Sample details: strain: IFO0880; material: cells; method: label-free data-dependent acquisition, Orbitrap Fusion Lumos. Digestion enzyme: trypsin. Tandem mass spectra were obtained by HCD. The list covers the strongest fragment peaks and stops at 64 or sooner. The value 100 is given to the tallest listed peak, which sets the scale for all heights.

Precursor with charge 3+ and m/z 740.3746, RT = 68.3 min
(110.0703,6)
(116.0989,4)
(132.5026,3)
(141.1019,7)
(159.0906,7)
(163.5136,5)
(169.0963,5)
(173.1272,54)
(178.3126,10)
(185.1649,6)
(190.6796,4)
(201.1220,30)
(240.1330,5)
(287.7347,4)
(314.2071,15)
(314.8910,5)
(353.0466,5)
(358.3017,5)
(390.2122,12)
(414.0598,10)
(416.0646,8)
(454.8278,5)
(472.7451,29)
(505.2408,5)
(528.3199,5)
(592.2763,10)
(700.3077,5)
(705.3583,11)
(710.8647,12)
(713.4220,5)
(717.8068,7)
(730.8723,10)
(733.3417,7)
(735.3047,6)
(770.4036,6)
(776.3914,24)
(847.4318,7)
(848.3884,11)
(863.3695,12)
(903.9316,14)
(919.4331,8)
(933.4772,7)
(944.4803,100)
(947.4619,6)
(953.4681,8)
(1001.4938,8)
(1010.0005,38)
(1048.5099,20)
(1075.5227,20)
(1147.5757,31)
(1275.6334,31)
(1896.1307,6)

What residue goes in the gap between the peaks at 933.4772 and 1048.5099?
With a residue mass of 115.0269, aspartate (D) matches the gap of 115.0327.

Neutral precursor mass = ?
Subtract 1.00728 from the m/z and multiply the result by 3: 2218.102 Da.

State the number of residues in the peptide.
Its length is 20 residues.

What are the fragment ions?
y3: 390.2122
y4: 505.2408
y5: 592.2763
y6: 705.3583
y7: 776.3914
y8: 847.4318
y9: 944.4803
y9^2: 472.7451
y16^2: 903.9316
y17^2: 953.4681
y18^2: 1010.0005
b2: 201.1220
b3: 314.2071
b8: 933.4772
b9: 1048.5099
b10: 1147.5757
b11: 1275.6334
y18-NH3^2: 1001.4938
a2: 173.1272
internal-PA-CO: 141.1019
internal-PA: 169.0963
internal-PAA: 240.1330
immonium H: 110.0703
immonium W: 159.0906

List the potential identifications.
TVLVYGHYDVQPAALSDGWK [99%]